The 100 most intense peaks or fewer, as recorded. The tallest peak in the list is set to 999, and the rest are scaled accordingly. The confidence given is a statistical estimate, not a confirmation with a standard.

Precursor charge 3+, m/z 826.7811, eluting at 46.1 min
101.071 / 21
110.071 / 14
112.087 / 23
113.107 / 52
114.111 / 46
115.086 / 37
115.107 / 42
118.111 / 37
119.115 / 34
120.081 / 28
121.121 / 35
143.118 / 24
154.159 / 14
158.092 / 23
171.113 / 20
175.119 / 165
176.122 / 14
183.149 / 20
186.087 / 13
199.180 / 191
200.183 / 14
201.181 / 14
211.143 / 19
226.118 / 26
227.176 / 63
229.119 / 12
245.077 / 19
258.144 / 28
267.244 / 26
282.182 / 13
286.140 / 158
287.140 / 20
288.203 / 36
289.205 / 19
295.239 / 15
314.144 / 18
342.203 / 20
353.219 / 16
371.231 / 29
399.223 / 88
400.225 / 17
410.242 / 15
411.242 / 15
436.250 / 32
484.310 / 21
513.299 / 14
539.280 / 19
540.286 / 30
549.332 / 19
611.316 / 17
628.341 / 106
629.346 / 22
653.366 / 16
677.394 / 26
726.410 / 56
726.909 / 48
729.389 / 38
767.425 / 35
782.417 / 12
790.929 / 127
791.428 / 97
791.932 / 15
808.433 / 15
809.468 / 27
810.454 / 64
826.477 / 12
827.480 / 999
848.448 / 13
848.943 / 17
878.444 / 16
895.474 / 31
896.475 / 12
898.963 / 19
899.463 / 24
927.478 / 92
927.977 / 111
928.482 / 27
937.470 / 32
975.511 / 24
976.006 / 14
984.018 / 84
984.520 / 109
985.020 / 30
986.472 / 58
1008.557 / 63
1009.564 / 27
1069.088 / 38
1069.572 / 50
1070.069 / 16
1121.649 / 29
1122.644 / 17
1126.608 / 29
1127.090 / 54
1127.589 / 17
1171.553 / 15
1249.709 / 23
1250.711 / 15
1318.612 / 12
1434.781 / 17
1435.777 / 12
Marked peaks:
ion	m/z
Q immonium	101.071
R-NH3 immonium	112.087
reporter	113.107
reporter	114.111
reporter	115.107
reporter	118.111
reporter	119.115
reporter	121.121
GI-CO internal	143.118
y1-NH3	158.092
GI internal	171.113
y1	175.119
y1 iso1	176.122
GQ internal	186.087
a2	199.180
a2 iso1	200.183
b2	227.176
ID internal	229.119
DE internal	245.077
IDG internal	286.140
IDG internal iso1	287.140
GQQ internal	314.144
b3	342.203
a4	371.231
b4	399.223
b4 iso1	400.225
y8++	513.299
y5-NH3	611.316
y5	628.341
y5 iso1	629.346
y12++	726.410
y12++ iso1	726.909
y13-NH3++	782.417
y13++	790.929
y13++ iso1	791.428
y13++ iso2	791.932
y14++	848.448
y14++ iso1	848.943
y7-NH3	895.474
y7-NH3 iso1	896.475
y15++	898.963
y15++ iso1	899.463
y16++	927.478
y16++ iso1	927.977
y16++ iso2	928.482
y17-NH3++	975.511
y17-NH3++ iso1	976.006
y17++	984.018
y17++ iso1	984.520
y17++ iso2	985.020
y8-NH3	1008.557
y8-NH3 iso1	1009.564
y9-NH3	1121.649
y9-NH3 iso1	1122.644
y10-NH3	1249.709
y10-NH3 iso1	1250.711
y12-NH3	1434.781
y12-NH3 iso1	1435.777
Peptide call: IIDGILGTDEGQQILQRPVQER
Reliability: near certain
Share of listed intensity explained: 55%
Bond coverage: 12 of 21
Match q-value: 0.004
Order not shown by the fragments: G11-I14, L15-R17, P18-E21

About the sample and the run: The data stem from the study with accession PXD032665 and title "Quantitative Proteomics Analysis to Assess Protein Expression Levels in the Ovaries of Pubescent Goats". Sample from Capra hircus. Ovarian proteins extracted, trypsin digested, iTRAQ labelled and pooled; Easy-nLC 1200 C18 nano-LC (60 min gradient) coupled to Orbitrap Exploris 480, nano-ESI positive, data-dependent acquisition with HCD. Experimental condition: strain: Anhui white goat; material: ovary; itraq mix: prepubertal and pubertal ovaries. Cleavage enzyme: trypsin.